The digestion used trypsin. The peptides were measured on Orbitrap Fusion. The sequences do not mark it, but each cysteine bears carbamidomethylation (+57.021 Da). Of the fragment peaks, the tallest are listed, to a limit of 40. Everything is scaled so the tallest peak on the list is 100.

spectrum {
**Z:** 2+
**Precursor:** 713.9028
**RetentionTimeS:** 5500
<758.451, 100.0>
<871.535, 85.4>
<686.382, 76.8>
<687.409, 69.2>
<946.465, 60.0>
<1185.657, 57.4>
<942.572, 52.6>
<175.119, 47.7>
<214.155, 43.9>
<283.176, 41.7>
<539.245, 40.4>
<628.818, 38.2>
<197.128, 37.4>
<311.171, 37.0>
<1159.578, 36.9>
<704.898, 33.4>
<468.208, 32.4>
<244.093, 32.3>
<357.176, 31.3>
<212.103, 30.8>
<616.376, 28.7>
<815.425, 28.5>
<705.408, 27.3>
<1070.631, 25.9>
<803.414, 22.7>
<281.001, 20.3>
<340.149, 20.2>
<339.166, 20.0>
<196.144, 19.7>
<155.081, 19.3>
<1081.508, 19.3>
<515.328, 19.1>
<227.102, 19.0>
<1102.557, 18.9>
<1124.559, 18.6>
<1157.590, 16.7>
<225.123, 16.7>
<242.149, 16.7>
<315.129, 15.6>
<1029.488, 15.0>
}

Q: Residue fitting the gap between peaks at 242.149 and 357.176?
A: The gap is 115.027, which matches aspartate (D), residue mass 115.027.

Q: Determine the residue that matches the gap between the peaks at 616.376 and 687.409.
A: The spacing of 71.033 matches alanine (A), whose residue mass is 71.037.

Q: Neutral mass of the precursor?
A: Subtract 1.00728 from the m/z and multiply the result by 2: 1425.791 Da.

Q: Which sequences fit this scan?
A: QLDQALAATGVLAR [firm]

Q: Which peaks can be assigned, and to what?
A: 175.119 (y1); 515.328 (y5); 616.376 (y6); 687.409 (y7); 758.451 (y8); 871.535 (y9); 942.572 (y10); 1070.631 (y11); 1185.657 (y12); 242.149 (b2); 357.176 (b3); 225.123 (b2-NH3); 339.166 (b3-H2O); 340.149 (b3-NH3); 468.208 (b4-NH3); 539.245 (b5-NH3); 214.155 (a2); 704.898 (p-H2O++); 244.093 (int DQ); 315.129 (int DQA)

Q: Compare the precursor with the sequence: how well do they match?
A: The theoretical value, m/z 713.9043, yields a relative error of -2.1 ppm.

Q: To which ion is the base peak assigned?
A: Peak at m/z 758.451, assigned y8: the last 8 residues (AATGVLAR), charge 1+.

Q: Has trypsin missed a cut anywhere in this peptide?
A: It has none.

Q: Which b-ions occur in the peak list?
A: b2 and b3.